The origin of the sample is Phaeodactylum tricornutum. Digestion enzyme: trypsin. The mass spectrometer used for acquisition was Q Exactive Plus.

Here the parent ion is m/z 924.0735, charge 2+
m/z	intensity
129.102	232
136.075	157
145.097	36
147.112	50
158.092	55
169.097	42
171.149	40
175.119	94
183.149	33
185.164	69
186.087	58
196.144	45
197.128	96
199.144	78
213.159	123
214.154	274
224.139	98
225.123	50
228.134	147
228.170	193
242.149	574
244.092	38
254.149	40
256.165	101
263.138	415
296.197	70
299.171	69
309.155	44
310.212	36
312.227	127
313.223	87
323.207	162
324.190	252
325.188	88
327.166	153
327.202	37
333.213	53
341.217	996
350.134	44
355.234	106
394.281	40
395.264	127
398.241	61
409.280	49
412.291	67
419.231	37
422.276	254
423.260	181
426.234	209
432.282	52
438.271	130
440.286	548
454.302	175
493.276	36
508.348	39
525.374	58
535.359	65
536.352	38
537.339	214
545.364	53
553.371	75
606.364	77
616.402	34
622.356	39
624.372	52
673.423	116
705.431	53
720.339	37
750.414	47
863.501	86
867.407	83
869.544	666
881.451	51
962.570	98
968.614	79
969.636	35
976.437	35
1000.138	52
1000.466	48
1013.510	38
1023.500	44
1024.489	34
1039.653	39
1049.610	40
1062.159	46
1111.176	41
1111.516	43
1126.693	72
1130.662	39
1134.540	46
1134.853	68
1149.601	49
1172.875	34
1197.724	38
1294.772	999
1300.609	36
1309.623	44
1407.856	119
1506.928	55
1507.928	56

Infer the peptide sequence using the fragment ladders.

The precursor at m/z 924.0735, charge 2+, has a neutral mass of 1846.132 Da.

Starting from water plus a proton (19.018), the y series reads from the C-terminus:
y1 147.112: +128.094 = K
y3 333.213: +186.101 = maybe S + V; order not shown
y4 432.282: +99.069 = V
y5 545.364: +113.082 = L/I
y6 616.402: +71.038 = A
y7 673.423: +57.021 = G
y9 869.544: +196.121 = maybe P + V; order not shown
y10 968.614: +99.070 = V
y11 1039.653: +71.039 = A
y12 1126.693: +87.040 = S
y13 1197.724: +71.031 = A
y14 1294.772: +97.048 = P
y15 1407.856: +113.084 = L/I
y16 1506.928: +99.072 = V
From the last y ion to the intact peptide (MH+): 340.21 = an unresolved gap

b ladder as read from the N-terminus, with a proton (1.007) as the base:
b2 242.149: +241.142 = maybe L/I + Q; order not shown
b3 341.217: +99.068 = V
b4 440.286: +99.069 = V
b5 553.371: +113.085 = L/I

What the steps support is [241.142]VVLPASAV[196.121]GALV[186.101]K; they leave the rest open. I and L are not distinguished.

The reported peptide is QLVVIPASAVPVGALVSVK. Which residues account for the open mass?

QL weighs 241.143, for the gap of 241.142.
PV weighs 196.121, for the gap of 196.121.
SV weighs 186.100, for the gap of 186.101.
Its calculated mass is 1846.129 Da, and the precursor gives 1846.132.

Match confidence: 99%
Marked peaks:
- 1294.772: y14
- 341.217: b3
- 869.544: y9
- 242.149: b2
- 440.286: b4
- 214.154: a2
- 422.276: b4-H2O
- 324.190: b3-NH3
- 129.102: y1-H2O
- 537.339: internal PVGALV
- 426.234: internal PASAV
- 228.170: y2-H2O
- 423.260: b4-NH3
- 323.207: b3-H2O
- 327.166: internal PASA
- 228.134: internal VGA
- 438.271: internal PVGAL
- 312.227: internal LVV
- 213.159: internal LV
- 1407.856: y15
- 673.423: y7
- 224.139: b2-H2O
- 197.128: internal VP
- 325.188: internal PVGA
- 313.223: a3
- 968.614: y10
- 199.144: internal VV
- 553.371: b5
- 1126.693: y12
- 296.197: internal VPV
- 185.164: internal LV-CO
- 412.291: a4
- 535.359: b5-H2O
- 525.374: a5
- 1507.928: y16 M+1
- 1506.928: y16
- 545.364: y5
- 333.213: y3
- 432.282: y4
- 147.112: y1
- 225.123: b2-NH3
- 409.280: internal VVIP
- 169.097: internal PA
- 171.149: internal VV-CO
- 254.149: internal PVG
- 1039.653: y11
- 1197.724: y13
- 310.212: internal VIP
- 616.402: y6